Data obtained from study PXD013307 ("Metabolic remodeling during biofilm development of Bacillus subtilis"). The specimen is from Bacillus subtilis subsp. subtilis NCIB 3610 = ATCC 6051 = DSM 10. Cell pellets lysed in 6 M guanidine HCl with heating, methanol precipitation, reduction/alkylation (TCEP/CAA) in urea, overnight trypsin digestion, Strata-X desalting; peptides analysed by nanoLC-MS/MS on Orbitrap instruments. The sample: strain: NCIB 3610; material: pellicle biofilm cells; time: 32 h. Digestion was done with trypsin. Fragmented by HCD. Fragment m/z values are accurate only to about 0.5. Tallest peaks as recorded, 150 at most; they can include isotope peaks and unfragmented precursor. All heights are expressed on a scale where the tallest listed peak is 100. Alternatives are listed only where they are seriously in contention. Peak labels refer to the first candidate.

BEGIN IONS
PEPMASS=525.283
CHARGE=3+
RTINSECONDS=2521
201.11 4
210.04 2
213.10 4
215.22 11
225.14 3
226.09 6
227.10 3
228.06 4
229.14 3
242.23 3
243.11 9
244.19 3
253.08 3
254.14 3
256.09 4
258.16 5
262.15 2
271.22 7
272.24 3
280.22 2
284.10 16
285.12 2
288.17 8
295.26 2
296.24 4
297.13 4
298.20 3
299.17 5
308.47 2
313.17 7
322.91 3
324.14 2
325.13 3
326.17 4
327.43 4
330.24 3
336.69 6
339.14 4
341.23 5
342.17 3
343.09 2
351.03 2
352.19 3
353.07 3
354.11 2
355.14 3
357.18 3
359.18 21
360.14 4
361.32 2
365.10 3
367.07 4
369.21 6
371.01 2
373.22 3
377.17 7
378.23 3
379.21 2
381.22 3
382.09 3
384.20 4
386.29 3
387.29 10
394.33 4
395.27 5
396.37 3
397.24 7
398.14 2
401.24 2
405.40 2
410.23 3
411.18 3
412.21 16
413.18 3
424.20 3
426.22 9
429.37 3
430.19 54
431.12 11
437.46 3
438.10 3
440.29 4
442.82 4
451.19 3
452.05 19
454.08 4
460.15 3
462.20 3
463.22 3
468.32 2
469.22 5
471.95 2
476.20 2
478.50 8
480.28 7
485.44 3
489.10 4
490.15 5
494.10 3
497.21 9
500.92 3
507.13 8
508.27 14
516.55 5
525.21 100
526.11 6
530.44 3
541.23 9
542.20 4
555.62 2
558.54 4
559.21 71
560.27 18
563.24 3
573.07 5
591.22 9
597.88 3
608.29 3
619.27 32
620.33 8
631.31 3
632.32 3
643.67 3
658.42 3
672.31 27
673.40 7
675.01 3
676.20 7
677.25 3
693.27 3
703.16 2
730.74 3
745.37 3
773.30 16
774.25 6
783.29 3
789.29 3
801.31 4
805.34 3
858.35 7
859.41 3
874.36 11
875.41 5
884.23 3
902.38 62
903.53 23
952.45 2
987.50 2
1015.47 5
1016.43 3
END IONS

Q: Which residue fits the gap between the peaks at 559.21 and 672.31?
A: Difference 113.10, in line with leucine or isoleucine (L/I) (residue mass 113.08).

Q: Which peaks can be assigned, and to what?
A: 288.17 -> y2 | 336.69 -> y6^2+ | 359.18 -> y3 | 377.17 -> b3 | 387.29 -> b7^2+ | 412.21 -> y4-18 | 430.19 -> y4 | 431.12 -> y4 isotope | 452.05 -> y12^3+ or b8^2+ | 478.50 -> y9^2+ | 508.27 -> b9^2+ | 541.23 -> y5-18 | 559.21 -> y5 | 560.27 -> y5 isotope | 591.22 -> a5 | 619.27 -> b5 | 620.33 -> b5 isotope | 672.31 -> y6 | 673.40 -> y6 isotope | 773.30 -> b7 | 774.25 -> b7 isotope | 858.35 -> y8 | 859.41 -> y8 isotope | 902.38 -> b8 | 903.53 -> b8 isotope | 1015.47 -> b9 | 1016.43 -> b9 isotope

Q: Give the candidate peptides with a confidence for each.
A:
  GYRIEPGEIEAALR | very strong, 99%

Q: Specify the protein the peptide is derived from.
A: Plipastatin synthase subunit A (ppsA, P39845), residues 865 to 878; the same sequence is also encoded elsewhere (other genes: 2).